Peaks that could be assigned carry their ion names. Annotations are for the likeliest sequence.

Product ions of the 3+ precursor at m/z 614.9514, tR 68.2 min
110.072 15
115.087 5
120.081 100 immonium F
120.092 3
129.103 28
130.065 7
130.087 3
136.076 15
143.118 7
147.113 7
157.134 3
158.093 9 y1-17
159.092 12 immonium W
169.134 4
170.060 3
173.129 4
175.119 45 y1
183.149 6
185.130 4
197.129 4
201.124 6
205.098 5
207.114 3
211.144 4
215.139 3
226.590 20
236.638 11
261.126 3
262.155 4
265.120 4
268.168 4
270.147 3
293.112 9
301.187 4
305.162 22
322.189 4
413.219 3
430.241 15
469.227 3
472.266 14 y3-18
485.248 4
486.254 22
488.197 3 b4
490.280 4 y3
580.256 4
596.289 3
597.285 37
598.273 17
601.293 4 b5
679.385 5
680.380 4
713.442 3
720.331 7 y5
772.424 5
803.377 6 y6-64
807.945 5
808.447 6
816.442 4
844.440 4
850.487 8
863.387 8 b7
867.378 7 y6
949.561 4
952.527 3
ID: DEKDLFDIM(+15.99)DDW(+15.99)LR [uncertain, 55%]
Neutral mass: 1841.832 Da

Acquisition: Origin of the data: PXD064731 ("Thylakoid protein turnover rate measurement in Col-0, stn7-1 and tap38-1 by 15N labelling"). Organism(s): Arabidopsis thaliana. Conditions of this sample: strain: Col-0; genotype: wild type; treatment: 15N metabolic labelling. The digest was prepared with trypsin. Spectra were acquired by HCD fragmentation; the instrument was Orbitrap Exploris 240.